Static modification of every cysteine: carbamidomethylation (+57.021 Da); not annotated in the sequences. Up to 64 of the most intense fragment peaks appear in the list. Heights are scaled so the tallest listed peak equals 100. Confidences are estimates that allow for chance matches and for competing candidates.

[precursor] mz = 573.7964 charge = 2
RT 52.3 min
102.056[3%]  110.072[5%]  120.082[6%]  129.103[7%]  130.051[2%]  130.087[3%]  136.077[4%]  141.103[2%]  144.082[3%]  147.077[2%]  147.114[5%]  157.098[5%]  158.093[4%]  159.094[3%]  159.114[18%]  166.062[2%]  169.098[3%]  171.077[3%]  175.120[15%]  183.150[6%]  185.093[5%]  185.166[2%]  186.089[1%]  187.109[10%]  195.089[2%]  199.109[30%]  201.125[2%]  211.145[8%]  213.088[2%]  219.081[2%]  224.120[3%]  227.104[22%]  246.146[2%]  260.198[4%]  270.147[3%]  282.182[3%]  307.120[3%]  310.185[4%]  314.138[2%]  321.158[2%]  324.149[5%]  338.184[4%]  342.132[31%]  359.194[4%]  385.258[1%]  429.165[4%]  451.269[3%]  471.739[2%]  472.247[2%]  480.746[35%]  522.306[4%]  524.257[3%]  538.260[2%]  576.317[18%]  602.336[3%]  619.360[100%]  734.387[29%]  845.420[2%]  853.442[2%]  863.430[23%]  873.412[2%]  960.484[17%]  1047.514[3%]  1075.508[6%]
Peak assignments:
y5	619.360
y8^2+	480.746
PED internal	342.132
PE-28 internal	199.109
y6	734.387
y7	863.430
PE internal	227.104
a2	159.114
y8	960.484
y1	175.120
b2	187.109
SP internal	185.093
SP-28 internal	157.098
immonium Y	136.077
y4	522.306
SPED internal	429.165
y5^2+	310.185
y2	338.184
y1-17	158.093
PAL internal	282.182
b2-18	169.098
y5-17	602.336
y3	451.269
immonium E	102.056
y9	1047.514
y9^2+	524.257
y2-17	321.158
y7-18	845.420
DP internal	213.088
y8-18^2+	471.739
SPE internal	314.138
Shortlist:
#1 VSPEDPALYR (99%)
Molecular formula: C51H79N13O17
Calculated mass: 1145.5717 Da
Precursor error: +5.7 ppm
Cleavages seen: 9 of 9
Neutral mass: 1145.578 Da

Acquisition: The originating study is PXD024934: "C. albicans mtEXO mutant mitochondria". The sample was taken from Candida albicans. The sample: material: isolated mitochondria; extract: FASP trypsin digest. The proteins had been digested by trypsin. Run on LTQ Orbitrap Elite, fragmented with HCD.